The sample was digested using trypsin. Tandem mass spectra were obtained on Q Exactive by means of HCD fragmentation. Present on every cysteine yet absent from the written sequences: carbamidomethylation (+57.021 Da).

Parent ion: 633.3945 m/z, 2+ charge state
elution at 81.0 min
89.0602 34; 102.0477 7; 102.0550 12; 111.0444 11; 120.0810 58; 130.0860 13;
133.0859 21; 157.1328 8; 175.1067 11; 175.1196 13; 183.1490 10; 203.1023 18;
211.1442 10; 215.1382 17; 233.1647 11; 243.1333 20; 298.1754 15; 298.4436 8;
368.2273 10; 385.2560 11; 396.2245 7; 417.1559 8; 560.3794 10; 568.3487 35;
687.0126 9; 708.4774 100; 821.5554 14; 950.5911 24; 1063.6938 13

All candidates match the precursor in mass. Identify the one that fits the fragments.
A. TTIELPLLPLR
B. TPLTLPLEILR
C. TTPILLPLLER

The answer is A.

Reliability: 99%
Fragment assignments: 708.4774: y6, 950.5911: y8, 243.1333: IE internal, 203.1023: b2, 215.1382: TI internal, 298.1754: b3-18, 821.5554: y7, 175.1196: y1, 1063.6938: y9, 102.0550: imm E, 175.1067: a2, 385.2560: y3, 368.2273: y3-17, 211.1442: LP internal, 183.1490: LP-28 internal